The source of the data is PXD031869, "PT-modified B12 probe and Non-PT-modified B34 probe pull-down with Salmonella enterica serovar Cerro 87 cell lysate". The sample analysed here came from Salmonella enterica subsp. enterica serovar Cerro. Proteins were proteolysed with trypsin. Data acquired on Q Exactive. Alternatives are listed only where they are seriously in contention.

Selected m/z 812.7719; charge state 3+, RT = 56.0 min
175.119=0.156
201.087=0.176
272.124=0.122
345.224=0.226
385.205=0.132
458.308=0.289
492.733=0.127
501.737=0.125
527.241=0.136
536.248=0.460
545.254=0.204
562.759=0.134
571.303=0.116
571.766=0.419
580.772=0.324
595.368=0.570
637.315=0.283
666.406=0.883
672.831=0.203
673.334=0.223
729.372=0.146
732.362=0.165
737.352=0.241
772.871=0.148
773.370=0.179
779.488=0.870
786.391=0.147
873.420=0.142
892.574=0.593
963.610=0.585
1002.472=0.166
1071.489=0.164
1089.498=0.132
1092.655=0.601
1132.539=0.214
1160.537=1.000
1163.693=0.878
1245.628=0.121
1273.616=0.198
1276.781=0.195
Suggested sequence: RPMSVGTGSESAIAEALLAHLGLR
ID confidence: 99%
Mods: none
Molecular formula: C104H178N32O33S
Calculated monoisotopic mass: 2435.2955 Da
Precursor mass error: -0.7 ppm
Backbone bonds with an ion: 18 of 23
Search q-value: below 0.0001
Neutral mass: 2435.294 Da
Order not shown by the fragments: R1-M3, S4-V5, G6-T7, G22-L23
Peaks accounted for:
175.119=0.156 <y(1)>
201.087=0.176 <internal AE>
272.124=0.122 <internal AEA>
345.224=0.226 <y(3)>
385.205=0.132 <b(3)>
458.308=0.289 <y(4)>
492.733=0.127 <b(10)-H2O²⁺>
501.737=0.125 <b(10)²⁺>
527.241=0.136 <?>
536.248=0.460 <b(11)-H2O²⁺>
545.254=0.204 <b(11)²⁺>
562.759=0.134 <?>
571.303=0.116 <b(5)>
571.766=0.419 <b(12)-H2O²⁺>
580.772=0.324 <b(12)²⁺>
595.368=0.570 <y(5)>
637.315=0.283 <b(13)²⁺>
666.406=0.883 <y(6)>
672.831=0.203 <b(14)²⁺>
673.334=0.223 <b(14)²⁺ M+1>
729.372=0.146 <b(7)>
732.362=0.165 <?>
737.352=0.241 <b(15)²⁺>
772.871=0.148 <b(16)²⁺>
773.370=0.179 <b(16)²⁺ M+1>
779.488=0.870 <y(7)>
786.391=0.147 <b(8)>
873.420=0.142 <b(9)>
892.574=0.593 <y(8)>
963.610=0.585 <y(9)>
1002.472=0.166 <b(10)>
1071.489=0.164 <b(11)-H2O>
1089.498=0.132 <b(11)>
1092.655=0.601 <y(10)>
1132.539=0.214 <a(12)>
1160.537=1.000 <b(12)>
1163.693=0.878 <y(11)>
1245.628=0.121 <a(13)>
1273.616=0.198 <b(13)>
1276.781=0.195 <y(12)>